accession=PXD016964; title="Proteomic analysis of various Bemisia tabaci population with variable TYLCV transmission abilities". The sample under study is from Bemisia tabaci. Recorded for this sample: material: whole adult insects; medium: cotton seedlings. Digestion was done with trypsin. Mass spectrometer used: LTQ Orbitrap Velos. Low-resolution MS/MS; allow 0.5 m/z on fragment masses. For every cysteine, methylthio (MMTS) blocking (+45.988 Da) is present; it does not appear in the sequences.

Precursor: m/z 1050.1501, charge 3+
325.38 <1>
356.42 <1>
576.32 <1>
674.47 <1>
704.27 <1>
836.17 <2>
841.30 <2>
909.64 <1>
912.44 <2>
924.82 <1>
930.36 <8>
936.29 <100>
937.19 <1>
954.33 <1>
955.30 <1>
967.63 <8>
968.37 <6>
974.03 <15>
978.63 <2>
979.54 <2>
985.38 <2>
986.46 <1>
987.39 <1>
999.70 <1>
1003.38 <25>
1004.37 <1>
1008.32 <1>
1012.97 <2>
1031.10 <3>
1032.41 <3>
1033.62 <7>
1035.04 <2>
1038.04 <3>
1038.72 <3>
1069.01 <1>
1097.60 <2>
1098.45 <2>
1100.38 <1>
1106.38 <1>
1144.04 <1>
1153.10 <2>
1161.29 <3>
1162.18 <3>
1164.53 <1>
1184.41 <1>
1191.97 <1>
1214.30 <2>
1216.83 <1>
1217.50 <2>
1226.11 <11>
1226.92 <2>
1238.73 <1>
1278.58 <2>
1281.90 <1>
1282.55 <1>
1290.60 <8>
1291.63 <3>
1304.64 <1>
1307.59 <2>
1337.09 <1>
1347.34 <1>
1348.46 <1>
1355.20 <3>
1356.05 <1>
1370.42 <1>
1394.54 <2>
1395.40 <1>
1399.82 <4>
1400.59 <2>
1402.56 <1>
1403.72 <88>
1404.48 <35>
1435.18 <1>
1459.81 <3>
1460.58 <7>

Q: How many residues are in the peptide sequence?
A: 26 residues.

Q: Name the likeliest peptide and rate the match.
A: QTIPEEEQQEIYAELYTELHQQDASR
P(correct): 90%

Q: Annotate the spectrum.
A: [(841.30, "y7"), (912.44, "y15++"), (936.29, "y23+++"), (974.03, "y24+++ or b16-H2O++"), (1097.60, "y18++"), (1226.11, "y20++"), (1290.60, "y21++"), (1355.20, "y22++"), (1399.82, "b23-H2O++"), (1403.72, "y23++")]

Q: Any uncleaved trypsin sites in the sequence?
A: Missed sites: 0.